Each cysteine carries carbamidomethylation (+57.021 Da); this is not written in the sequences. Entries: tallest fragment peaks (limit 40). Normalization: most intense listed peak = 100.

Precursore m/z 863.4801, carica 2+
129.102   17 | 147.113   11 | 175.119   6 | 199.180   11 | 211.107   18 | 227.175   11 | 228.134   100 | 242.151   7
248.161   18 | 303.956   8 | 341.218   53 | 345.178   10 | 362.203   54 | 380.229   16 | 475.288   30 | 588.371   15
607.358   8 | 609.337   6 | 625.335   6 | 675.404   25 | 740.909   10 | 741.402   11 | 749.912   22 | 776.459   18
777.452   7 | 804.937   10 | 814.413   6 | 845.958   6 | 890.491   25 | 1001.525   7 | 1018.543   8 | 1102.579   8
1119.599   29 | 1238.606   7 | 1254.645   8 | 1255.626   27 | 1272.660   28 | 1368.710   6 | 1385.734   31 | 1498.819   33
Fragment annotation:
228.134 → b2
362.203 → y3
341.218 → b3
1498.819 → y13
1385.734 → y12
475.288 → y4
1119.599 → y10
1272.660 → y11
1255.626 → y11-NH3
890.491 → y8
675.404 → y6
749.912 → y13^2
211.107 → b2-NH3
248.161 → y2
129.102 → y1-H2O
380.229 → internal LLH(ox)
588.371 → y5
147.113 → y1
227.175 → internal LL
199.180 → internal LL-CO
741.402 → y13-NH3^2
740.909 → y13-H2O^2
345.178 → y3-NH3
804.937 → y14-H2O^2
607.358 → b5
1018.543 → y9
1102.579 → y10-NH3
1254.645 → y11-H2O
242.151 → internal QL
1001.525 → y9-NH3
1368.710 → y12-NH3
Top candidate: VQLLH(ox)TQNTSLINTK
Confidence in the match: 90%
Modified residues: oxidation on H5; Chemical formula: C74H128N22O25; Mass error: +2.1 ppm; Matched intensity: 91%; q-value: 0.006; Observed mass: 1724.946 Da; Order not fixed by the main ion series: V1-Q2, N8-T9

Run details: Species sampled: Mus musculus. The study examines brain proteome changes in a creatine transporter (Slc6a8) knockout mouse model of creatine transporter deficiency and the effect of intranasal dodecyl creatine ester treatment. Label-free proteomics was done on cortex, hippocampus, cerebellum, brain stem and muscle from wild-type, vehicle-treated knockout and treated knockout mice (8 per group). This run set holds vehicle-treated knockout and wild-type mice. Enzyme used for proteolysis: trypsin. Precursors were fragmented using HCD; instrument: Q Exactive HF.